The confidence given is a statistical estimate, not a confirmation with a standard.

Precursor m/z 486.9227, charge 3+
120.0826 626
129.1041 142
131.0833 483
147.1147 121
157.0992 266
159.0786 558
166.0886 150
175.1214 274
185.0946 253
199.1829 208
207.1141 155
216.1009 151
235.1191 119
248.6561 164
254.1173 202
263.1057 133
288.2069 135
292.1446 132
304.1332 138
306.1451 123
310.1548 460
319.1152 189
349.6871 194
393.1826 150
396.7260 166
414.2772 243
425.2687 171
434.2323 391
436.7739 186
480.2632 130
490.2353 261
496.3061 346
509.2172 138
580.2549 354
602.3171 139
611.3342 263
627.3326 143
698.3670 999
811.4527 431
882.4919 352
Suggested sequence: ASPSSFAISDAHLR
Match probability: 99%
Competing matches: nothing close
Modifications: none | Elemental formula: C63H99N19O21 | Monoisotopic mass: 1457.7263 Da | Share of listed intensity explained: 63% | Bonds covered: 10 of 13 | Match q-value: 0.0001 | Observed mass: 1457.746 Da | Order not shown by the fragments: A1-S2, S4-F6
Annotation:
120.0826: imm. F
131.0833: a2
157.0992: internal SP-CO
159.0786: b2
175.1214: y1
185.0946: internal SP
248.6561: y4²⁺
288.2069: y2
349.6871: y6²⁺
393.1826: internal SSFA
425.2687: y3
434.2323: y12³⁺
490.2353: internal PSSFA
496.3061: y4
602.3171: y11²⁺
611.3342: y5
698.3670: y6
811.4527: y7
882.4919: y8

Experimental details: Recorded for this sample: material: bacterial cells; medium: meat simulation medium; time: exponential growth phase. Digested with trypsin. Spectra from Q Exactive HF-X, fragmentation method HCD.